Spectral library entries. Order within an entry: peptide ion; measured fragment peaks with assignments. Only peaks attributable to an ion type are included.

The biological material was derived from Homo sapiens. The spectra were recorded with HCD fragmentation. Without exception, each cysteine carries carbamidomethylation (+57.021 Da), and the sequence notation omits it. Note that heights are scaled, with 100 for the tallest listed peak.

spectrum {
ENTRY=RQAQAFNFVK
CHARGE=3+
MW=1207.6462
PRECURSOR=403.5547
120.081 Th / 100 <immonium F>
356.202 Th / 69 <b3>
484.261 Th / 55 <b4>
285.166 Th / 53 <b2>
725.396 Th / 39 <y6>
507.290 Th / 39 <y4>
262.117 Th / 37 <int. FN>
654.359 Th / 35 <y5>
555.297 Th / 32 <b5>
328.208 Th / 30 <a3>
147.112 Th / 27 <y1>
538.268 Th / 25 <b5-NH3>
197.128 Th / 25 <y3^2+>
129.102 Th / 24 <y1-H2O>
234.123 Th / 19 <b4-NH3^2+>
246.180 Th / 18 <y2>
393.246 Th / 17 <y3>
409.187 Th / 17 <int. FNF>
361.184 Th / 15 <int. NFV>
130.086 Th / 14 <y1-NH3>
490.262 Th / 14 <y4-NH3>
242.633 Th / 13 <b4^2+>
339.176 Th / 12 <b3-NH3>
333.153 Th / 11 <int. AFN>
456.264 Th / 10 <a4>
480.222 Th / 9 <int. AFNF>
254.148 Th / 9 <y4^2+>
268.138 Th / 8 <b2-NH3>
836.425 Th / 5 <y7-NH3>
467.231 Th / 5 <b4-NH3>
257.169 Th / 4 <a2>
134.573 Th / 3 <b2-NH3^2+>
}
Confidence: secure

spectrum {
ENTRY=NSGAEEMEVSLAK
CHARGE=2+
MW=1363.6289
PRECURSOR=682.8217
202.082 Th / 100 <b2>
1035.502 Th / 79 <y9>
906.459 Th / 73 <y8>
1163.559 Th / 70 <y11>
418.265 Th / 67 <y4>
777.417 Th / 61 <y7>
259.104 Th / 59 <b3>
174.087 Th / 57 <a2>
646.377 Th / 41 <y6>
517.334 Th / 34 <y5>
1106.541 Th / 28 <y10>
218.150 Th / 27 <y2>
330.141 Th / 23 <b4>
129.102 Th / 22 <y1-H2O>
147.113 Th / 20 <y1>
1017.497 Th / 18 <y9-H2O>
331.234 Th / 16 <y3>
184.072 Th / 15 <b2-H2O>
129.066 Th / 14 <int. GA>
242.077 Th / 14 <b3-NH3>
200.140 Th / 12 <y2-H2O>
241.094 Th / 12 <b3-H2O>
185.055 Th / 12 <b2-NH3>
313.114 Th / 10 <b4-NH3>
888.448 Th / 10 <y8-H2O>
201.087 Th / 10 <int. AE>
216.098 Th / 9 <int. SGA>
312.129 Th / 8 <b4-H2O>
145.061 Th / 8 <int. SG>
130.086 Th / 8 <y1-NH3>
261.090 Th / 8 <int. EM>
258.108 Th / 7 <int. GAE>
459.180 Th / 7 <b5>
345.139 Th / 6 <int. SGAE>
201.123 Th / 6 <y2-NH3>
442.154 Th / 6 <b5-NH3>
}
Confidence: secure

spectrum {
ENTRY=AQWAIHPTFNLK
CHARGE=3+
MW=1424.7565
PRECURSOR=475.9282
719.411 Th / 100 <y6>
110.072 Th / 44 <immonium H>
183.077 Th / 37 <b2-NH3>
200.104 Th / 35 <b2>
613.841 Th / 30 <y10^2+>
258.125 Th / 29 <int. WA>
428.739 Th / 24 <y7^2+>
856.471 Th / 23 <y7>
521.306 Th / 17 <y4>
520.801 Th / 17 <y9^2+>
159.092 Th / 17 <immonium W>
147.113 Th / 16 <y1>
251.152 Th / 14 <int. IH>
129.103 Th / 13 <y1-H2O>
622.357 Th / 13 <y5>
460.221 Th / 12 <int. PTFN>
508.268 Th / 11 <int. WAIH>
360.209 Th / 11 <y6^2+>
669.357 Th / 11 <y11-NH3^2+>
322.189 Th / 10 <int. AIH>
605.329 Th / 10 <y5-NH3>
230.130 Th / 10 <int. WA-CO>
838.458 Th / 9 <y7-H2O>
573.306 Th / 8 <int. PTFNL>
130.087 Th / 8 <y1-NH3>
419.734 Th / 8 <y7-H2O^2+>
260.199 Th / 7 <y2>
120.081 Th / 7 <immonium F>
969.553 Th / 7 <y8>
223.156 Th / 7 <int. IH-CO>
701.403 Th / 6 <y6-H2O>
374.242 Th / 6 <y3>
235.120 Th / 6 <int. HP>
485.280 Th / 5 <y8^2+>
1040.595 Th / 4 <y9>
386.183 Th / 3 <b3>
369.159 Th / 3 <b3-NH3>
604.350 Th / 3 <y5-H2O>
}
Confidence: secure

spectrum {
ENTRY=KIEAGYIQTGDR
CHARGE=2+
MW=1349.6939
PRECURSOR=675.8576
1109.528 Th / 100 <y10>
980.485 Th / 64 <y9>
909.448 Th / 53 <y8>
175.120 Th / 38 <y1>
1222.611 Th / 36 <y11>
689.364 Th / 29 <y6>
1091.520 Th / 27 <y10-H2O>
224.177 Th / 14 <b2-H2O>
852.427 Th / 13 <y7>
448.218 Th / 11 <y4>
353.222 Th / 11 <b3-H2O>
576.273 Th / 10 <y5>
559.253 Th / 10 <y5-NH3>
242.188 Th / 8 <b2>
347.170 Th / 6 <y3>
225.160 Th / 6 <b2-NH3>
136.076 Th / 4 <immonium Y>
215.140 Th / 4 <int. IE-CO>
243.136 Th / 3 <int. IE>
371.232 Th / 3 <b3>
662.359 Th / 3 <b6>
158.093 Th / 3 <y1-NH3>
442.268 Th / 3 <b4>
292.131 Th / 2 <int. AGY>
431.189 Th / 2 <y4-NH3>
414.274 Th / 2 <a4>
424.255 Th / 2 <b4-H2O>
214.193 Th / 2 <a2>
558.268 Th / 2 <y5-H2O>
}
Confidence: secure